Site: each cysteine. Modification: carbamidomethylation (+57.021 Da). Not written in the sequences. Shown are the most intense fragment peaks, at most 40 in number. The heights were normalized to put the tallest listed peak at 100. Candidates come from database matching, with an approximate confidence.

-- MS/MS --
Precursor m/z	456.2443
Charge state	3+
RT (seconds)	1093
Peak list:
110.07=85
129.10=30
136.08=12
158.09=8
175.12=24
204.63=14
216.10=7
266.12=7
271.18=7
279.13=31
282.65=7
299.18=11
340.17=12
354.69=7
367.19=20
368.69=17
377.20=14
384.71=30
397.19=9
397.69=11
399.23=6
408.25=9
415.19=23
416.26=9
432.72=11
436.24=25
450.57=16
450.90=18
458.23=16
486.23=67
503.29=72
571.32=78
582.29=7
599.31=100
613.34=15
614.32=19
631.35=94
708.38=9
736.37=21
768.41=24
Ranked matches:
  REEAIHQSQLR (confidence 99%)
Modified residues: none | Elemental formula: C56H95N21O19 | Calculated monoisotopic mass: 1365.7113 Da | Mass error: -0.2 ppm | From protein: Outer dense fiber protein 2 (ODF2, Q5BJF6) | Protein's organism: Homo sapiens | Measured neutral mass: 1365.711 Da | Stretches of unproven order: R1-E3, Q9-L10
Labelled peaks:
H immonium: 110.07
y1-NH3: 158.09
y1: 175.12
internal QS: 216.10
internal HQ: 266.12
y2-NH3: 271.18
b6²⁺: 368.69
y6²⁺: 384.71
y3-NH3: 399.23
b3: 415.19
y3: 416.26
b7²⁺: 432.72
parent-NH3³⁺: 450.57
parent-NH3³⁺ isotope: 450.90
a4: 458.23
b4: 486.23
y4: 503.29
a5: 571.32
b5-NH3: 582.29
b5: 599.31
y5-H2O: 613.34
y5-NH3: 614.32
y5: 631.35
a6: 708.38
b6: 736.37
y6: 768.41

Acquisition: In terms of species, the sample is from Homo sapiens. The sample: clinical group: histologically normal; time: adult; material: ovary; extract: basic reversed-phase peptide fractionation; method: basic reversed-phase fractionation, LTQ Orbitrap Elite; fraction: 16. Peptides were produced with trypsin as the protease. These are HCD spectra.